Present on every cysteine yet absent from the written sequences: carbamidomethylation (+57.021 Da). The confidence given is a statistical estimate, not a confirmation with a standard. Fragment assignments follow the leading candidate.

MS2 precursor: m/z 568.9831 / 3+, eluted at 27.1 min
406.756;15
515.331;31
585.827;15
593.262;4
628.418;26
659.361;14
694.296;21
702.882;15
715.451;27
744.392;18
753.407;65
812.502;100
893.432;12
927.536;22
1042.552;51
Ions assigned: {"y4": 515.33, "y5 +L": 628.42, "y6 +S": 715.45, "y7 +P": 812.50, "y7^2": 406.76, "y8 +D": 927.54, "y9 +D": 1042.55, "y10^2 +K": 585.83, "y11^2 +F": 659.36, "y12^2 +S": 702.88, "y13^2 +T": 753.41, "b8": 893.43, "y13-18^2": 744.39}
Peptide matches:
1) AKTSFKDDPSLQIVR (high, 99%)
PTMs: none; Formula: C75H125N21O24; Precursor mass error: +4.0 ppm; Intensity explained: 94%; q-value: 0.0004; Species: Arabidopsis thaliana; Neutral mass: 1703.927 Da; Stretches of unproven order: A1-K2, Q12-R15

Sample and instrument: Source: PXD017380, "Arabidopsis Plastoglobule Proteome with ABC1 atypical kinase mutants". This sample is of Arabidopsis thaliana origin. Conditions of this sample: strain: Col-0; time: 2.5 weeks growth; medium: soil, 16 hour photoperiod. Proteins were proteolysed with trypsin. Which instrument? Q Exactive.